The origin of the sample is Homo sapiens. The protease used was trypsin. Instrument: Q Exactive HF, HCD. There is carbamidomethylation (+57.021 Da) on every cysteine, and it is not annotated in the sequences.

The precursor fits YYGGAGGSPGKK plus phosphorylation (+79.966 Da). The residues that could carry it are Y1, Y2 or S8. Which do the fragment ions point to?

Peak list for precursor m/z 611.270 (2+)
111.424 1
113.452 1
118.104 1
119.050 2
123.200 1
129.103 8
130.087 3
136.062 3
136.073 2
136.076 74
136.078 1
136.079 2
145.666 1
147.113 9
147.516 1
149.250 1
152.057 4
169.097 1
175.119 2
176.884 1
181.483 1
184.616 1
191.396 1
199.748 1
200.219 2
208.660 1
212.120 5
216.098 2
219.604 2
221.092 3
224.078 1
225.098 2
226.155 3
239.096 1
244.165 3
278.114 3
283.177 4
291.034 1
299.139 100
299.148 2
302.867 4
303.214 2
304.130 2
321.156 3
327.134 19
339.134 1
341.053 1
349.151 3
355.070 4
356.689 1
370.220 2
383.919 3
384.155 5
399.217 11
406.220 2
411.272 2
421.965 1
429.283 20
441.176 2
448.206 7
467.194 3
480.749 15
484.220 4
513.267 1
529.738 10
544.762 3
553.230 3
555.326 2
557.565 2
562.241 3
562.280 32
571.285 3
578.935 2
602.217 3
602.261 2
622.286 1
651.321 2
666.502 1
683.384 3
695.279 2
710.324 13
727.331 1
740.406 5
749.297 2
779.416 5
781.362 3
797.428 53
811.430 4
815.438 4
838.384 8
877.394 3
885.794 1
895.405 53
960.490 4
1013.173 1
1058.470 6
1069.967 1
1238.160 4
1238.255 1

The evidence from b2+ at 327.134, y7+ at 710.324 and y10+ at 895.405 fits S8 and not Y2. Localization to S8 is in line with b2+ at 327.134, y7+ at 710.324 and y10+ at 895.405; localization to Y1 is not. Site assignment: S8 (YYGGAGGS(ph)PGKK).

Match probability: 99%
Fragment assignments: a2+ (299.14), imm(Y) (136.08), y10+ (895.41), y10-H3PO4+ (797.43), p-H3PO4++ (562.28), y4+ (429.28), b2+ (327.13), y11-H3PO4++ (480.75), y7+ (710.32), y10-H3PO4++ (399.22), y11++ (529.74), y1+ (147.11), y9+ (838.38), y1-H2O+ (129.10), y10++ (448.21), y11+ (1058.47), b3+ (384.16), y9-H3PO4+ (740.41), y11-H3PO4+ (960.49), internal PGK (283.18), y8+ (781.36), y10-H2O+ (877.39), internal YGG (278.11), internal YGGA (349.15), y8-H3PO4+ (683.38), internal YG (221.09), y1-NH3+ (130.09), y6-H3PO4+ (555.33), p-H2O++ (602.26), b8-H3PO4+ (695.28), y4-H2O+ (411.27), b4+ (441.18)